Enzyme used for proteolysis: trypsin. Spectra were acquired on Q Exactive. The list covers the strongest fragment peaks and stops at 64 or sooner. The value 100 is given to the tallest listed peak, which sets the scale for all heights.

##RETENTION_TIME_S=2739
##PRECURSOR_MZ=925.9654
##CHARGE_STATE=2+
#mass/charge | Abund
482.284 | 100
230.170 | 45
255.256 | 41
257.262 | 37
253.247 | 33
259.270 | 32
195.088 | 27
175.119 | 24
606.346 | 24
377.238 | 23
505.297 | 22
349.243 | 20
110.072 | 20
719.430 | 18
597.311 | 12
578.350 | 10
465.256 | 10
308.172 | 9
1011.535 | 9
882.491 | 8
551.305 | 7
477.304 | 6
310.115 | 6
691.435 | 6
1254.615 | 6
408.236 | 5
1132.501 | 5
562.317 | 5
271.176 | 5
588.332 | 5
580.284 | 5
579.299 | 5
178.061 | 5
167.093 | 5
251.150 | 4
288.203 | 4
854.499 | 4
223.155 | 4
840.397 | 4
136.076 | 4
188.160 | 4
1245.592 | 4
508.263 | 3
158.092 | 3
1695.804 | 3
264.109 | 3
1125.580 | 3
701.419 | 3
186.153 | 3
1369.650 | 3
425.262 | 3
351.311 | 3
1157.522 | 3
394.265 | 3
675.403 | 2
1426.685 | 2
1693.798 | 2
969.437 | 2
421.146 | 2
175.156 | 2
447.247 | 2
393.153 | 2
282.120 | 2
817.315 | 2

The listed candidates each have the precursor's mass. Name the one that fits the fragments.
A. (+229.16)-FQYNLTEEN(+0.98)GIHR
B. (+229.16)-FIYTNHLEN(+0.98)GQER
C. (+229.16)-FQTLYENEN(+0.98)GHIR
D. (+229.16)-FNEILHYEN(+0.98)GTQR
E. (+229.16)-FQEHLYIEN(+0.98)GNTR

Best fit: C
In terms of matched b and y ions, the counts are 10 for A, 2 for B, 18 for C, 2 for D and 3 for E.

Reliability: very strong, 99%
Peak identities:
* 110.072 = imm H
* 136.076 = imm Y
* 158.092 = y1-NH3
* 167.093 = internal-GH-CO
* 175.119 = y1
* 195.088 = internal-GH
* 223.155 = internal-HI-CO
* 230.170 = intact tag
* 251.150 = internal-HI
* 271.176 = y2-NH3
* 288.203 = y2
* 308.172 = internal-GHI
* 310.115 = internal-N(+0.98)GH
* 349.243 = a1
* 377.238 = b1
* 408.236 = y3-NH3
* 425.262 = y3
* 465.256 = y4-NH3
* 477.304 = a2
* 482.284 = y4
* 505.297 = b2
* 578.350 = a3
* 580.284 = y5-NH3
* 588.332 = b3-H2O
* 597.311 = y5
* 606.346 = b3
* 691.435 = a4
* 701.419 = b4-H2O
* 719.430 = b4
* 840.397 = y7
* 854.499 = a5
* 882.491 = b5
* 969.437 = y8
* 1011.535 = b6
* 1125.580 = b7
* 1132.501 = y9
* 1245.592 = y10
* 1254.615 = b8
* 1369.650 = b9